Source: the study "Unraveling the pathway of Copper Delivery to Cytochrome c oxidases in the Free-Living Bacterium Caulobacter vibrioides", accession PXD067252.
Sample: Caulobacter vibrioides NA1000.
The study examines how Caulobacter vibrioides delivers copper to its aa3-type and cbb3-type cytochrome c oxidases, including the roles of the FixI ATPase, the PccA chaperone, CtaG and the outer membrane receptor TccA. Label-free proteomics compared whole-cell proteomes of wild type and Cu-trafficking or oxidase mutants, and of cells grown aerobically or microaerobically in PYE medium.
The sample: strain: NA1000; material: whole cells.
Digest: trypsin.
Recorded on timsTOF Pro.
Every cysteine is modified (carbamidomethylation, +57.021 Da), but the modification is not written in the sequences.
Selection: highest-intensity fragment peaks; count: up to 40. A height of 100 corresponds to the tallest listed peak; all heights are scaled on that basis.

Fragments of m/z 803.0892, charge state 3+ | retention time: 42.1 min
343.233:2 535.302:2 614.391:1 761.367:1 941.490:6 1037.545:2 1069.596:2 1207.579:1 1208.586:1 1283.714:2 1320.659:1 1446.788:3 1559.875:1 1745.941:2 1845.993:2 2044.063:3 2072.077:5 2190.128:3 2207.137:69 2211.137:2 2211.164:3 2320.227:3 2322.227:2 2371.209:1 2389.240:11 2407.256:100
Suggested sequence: SLYTNT[Dehydrated]WLYTIKPDDISAPVK [0.40]; SLYT[Dehydrated]NTWLYTIKPDDISAPVK [0.35]; S[Dehydrated]LYTNTWLYTIKPDDISAPVK [0.10]
The site of the modification is ambiguous.
Source protein: TonB-dependent receptor (CCNA_02910, A0A0H3CBS1) | Taxon: Caulobacter vibrioides
Explained peaks for the first candidate:
| m/z | ion |
|---|---|
| 343.23 | y3 |
| 535.30 | y10++ |
| 614.39 | y6 |
| 941.49 | y9 |
| 1069.60 | y10 |
| 1207.58 | b10-H2O |
| 1208.59 | b10-NH3 |
| 1283.71 | y12 |
| 1320.66 | b11-H2O |
| 1446.79 | y13 |
| 1559.88 | y14 |
| 1745.94 | y15 |
| 2044.06 | y18 |
| 2190.13 | y19-NH3 |
| 2207.14 | y19 |
| 2320.23 | y20 |
| 2407.26 | precursor |